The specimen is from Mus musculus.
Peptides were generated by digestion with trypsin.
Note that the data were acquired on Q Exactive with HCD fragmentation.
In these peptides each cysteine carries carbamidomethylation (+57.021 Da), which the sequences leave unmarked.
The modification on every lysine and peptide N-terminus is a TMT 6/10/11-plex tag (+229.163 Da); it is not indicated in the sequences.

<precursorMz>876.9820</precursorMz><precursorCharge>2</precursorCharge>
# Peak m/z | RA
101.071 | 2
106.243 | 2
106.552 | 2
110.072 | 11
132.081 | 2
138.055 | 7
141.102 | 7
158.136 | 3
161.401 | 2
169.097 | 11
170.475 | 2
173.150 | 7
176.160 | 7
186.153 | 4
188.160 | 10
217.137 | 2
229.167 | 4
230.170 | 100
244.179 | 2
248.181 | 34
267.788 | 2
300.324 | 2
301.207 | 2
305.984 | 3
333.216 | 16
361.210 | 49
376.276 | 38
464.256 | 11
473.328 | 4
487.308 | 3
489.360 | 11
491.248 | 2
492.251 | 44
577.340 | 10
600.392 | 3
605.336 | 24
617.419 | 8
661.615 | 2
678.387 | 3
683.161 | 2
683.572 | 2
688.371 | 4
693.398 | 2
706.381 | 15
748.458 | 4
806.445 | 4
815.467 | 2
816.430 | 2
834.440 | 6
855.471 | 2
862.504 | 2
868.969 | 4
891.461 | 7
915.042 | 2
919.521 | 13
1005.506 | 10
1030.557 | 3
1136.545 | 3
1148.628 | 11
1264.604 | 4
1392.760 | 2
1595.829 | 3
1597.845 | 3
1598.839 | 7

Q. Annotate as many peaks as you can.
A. 376.276 [y1 +K], 489.360 [y2 +L], 617.419 [y3 +Q], 748.458 [y4 +M], 862.504 [y5 +N], 919.521 [y6 +G], 1148.628 [y8 +TQ], 1392.760 [y10 +MI], 361.210 [b1 +M], 492.251 [b2 +M], 605.336 [b3 +I], 706.381 [b4 +T], 834.440 [b5 +Q], 891.461 [b6 +G], 1005.506 [b7 +N], 1136.545 [b8 +M], 1264.604 [b9 +Q], 600.392 [y3-NH3], 1030.557 [y7-NH3], 688.371 [b4-H2O], 816.430 [b5-H2O], 333.216 [a1], 464.256 [a2], 577.340 [a3], 678.387 [a4], 806.445 [a5], 101.071 [Q immonium], 230.170 [tag ion]

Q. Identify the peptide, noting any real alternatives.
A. MMITQGNMQLK (almost certain)

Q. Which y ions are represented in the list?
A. y1, y2, y3, y4, y5, y6, y8 and y10.

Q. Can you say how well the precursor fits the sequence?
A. Computed m/z 876.9824, giving -0.4 ppm error.

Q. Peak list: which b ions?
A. b1, b2, b3, b4, b5, b6, b7, b8 and b9.

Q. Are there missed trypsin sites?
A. None.